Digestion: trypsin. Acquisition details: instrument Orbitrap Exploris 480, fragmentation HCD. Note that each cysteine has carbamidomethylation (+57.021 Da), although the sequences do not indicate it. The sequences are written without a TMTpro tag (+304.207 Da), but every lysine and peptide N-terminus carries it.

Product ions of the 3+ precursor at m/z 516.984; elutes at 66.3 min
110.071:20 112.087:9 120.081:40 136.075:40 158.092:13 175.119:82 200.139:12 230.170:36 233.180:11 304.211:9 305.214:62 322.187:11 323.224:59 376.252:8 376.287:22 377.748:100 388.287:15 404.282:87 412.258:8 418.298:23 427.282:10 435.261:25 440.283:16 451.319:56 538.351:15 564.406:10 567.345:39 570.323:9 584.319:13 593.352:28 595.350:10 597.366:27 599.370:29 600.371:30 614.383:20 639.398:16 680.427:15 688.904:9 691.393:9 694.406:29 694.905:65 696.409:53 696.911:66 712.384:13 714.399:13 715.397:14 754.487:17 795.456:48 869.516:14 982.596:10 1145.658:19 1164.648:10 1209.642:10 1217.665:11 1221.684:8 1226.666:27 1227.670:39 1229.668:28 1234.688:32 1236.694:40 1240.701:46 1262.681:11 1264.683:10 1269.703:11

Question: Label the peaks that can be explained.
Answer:
* 112.087 = Imm-R-NH3
* 120.081 = Imm-F
* 136.075 = Imm-Y
* 158.092 = y1-NH3
* 175.119 = y1
* 305.214 = cleaved tag
* 322.187 = y2
* 376.287 = a1
* 377.748 = y3++
* 404.282 = b1
* 435.261 = y4++
* 567.345 = b2
* 614.383 = b5++
* 680.427 = b3
* 754.487 = y3
* 795.456 = b4
* 869.516 = y4
* 982.596 = y5
* 1145.658 = y6

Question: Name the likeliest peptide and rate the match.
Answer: VYLN(deam)KFR
ID confidence: 99%